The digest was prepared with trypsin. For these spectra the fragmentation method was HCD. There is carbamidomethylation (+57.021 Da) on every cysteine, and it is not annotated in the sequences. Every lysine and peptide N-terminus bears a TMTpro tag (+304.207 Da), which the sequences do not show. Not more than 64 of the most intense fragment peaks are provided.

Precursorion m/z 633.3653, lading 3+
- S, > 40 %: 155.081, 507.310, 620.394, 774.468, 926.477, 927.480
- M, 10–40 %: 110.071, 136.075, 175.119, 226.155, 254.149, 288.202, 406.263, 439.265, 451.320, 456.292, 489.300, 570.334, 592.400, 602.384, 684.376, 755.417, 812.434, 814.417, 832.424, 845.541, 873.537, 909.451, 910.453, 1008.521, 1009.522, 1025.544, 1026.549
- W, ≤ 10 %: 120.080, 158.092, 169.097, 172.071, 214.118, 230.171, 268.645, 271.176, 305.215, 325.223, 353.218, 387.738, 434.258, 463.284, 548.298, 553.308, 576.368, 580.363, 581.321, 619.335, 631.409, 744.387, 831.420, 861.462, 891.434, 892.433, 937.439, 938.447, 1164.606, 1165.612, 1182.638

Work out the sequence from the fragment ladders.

Precursor at m/z 633.3653 and 3+, hence neutral mass 1897.074 Da.

y ladder from the C-terminus, baseline water + proton = 19.018:
y1 175.119: +156.101 = R
y2 288.202: +113.083 = L/I
y4 456.292: +168.090 = perhaps A + P (order unknown)
y5 570.334: +114.042 = N
y6 684.376: +114.042 = N
y7 755.417: +71.041 = A
y8 812.434: +57.017 = G
y9 926.477: +114.043 = N
y10 1025.544: +99.067 = V
Remainder from the last y ion to MH+: 872.54 = a gap, not read here

We read the b series from the N-terminus, starting from a proton (1.007):
b1 406.263: +405.256 = T with the terminal +304.21
b2 507.310: +101.047 = T
b3 620.394: +113.084 = L/I
b5 774.468: +154.074 = perhaps G + P (order unknown)
b6 873.537: +99.069 = V

Combined: TTL[154.074]VVNGANN[168.090]LR. These steps give only the mass of each gap. Mass does not tell L from I, so L stands for either.

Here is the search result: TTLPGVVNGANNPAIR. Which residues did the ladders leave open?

154.074 = PG (calculated 154.074)
168.090 = PA (calculated 168.090)
Total: 1897.071 Da calculated, 1897.074 Da from the precursor.

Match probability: 0.99
Peak annotations:
175.119 y1
288.202 y2
456.292 y4
570.334 y5
684.376 y6
755.417 y7
812.434 y8
926.477 y9
1025.544 y10
406.263 b1
507.310 b2
620.394 b3
774.468 b5
873.537 b6
158.092 y1-NH3
271.176 y2-NH3
439.265 y4-NH3
553.308 y5-NH3
909.451 y9-NH3
1008.521 y10-NH3
1164.606 y12-NH3
489.300 b2-H2O
602.384 b3-H2O
592.400 a3
845.541 a6
155.081 int. PG
169.097 int. PA
172.071 int. NG
214.118 int. VN
254.149 int. PGV
353.218 int. PGVV
305.215 intact tag
910.453 y9-NH3 iso1
927.480 y9 iso1
1009.522 y10-NH3 iso1
1165.612 y12-NH3 iso1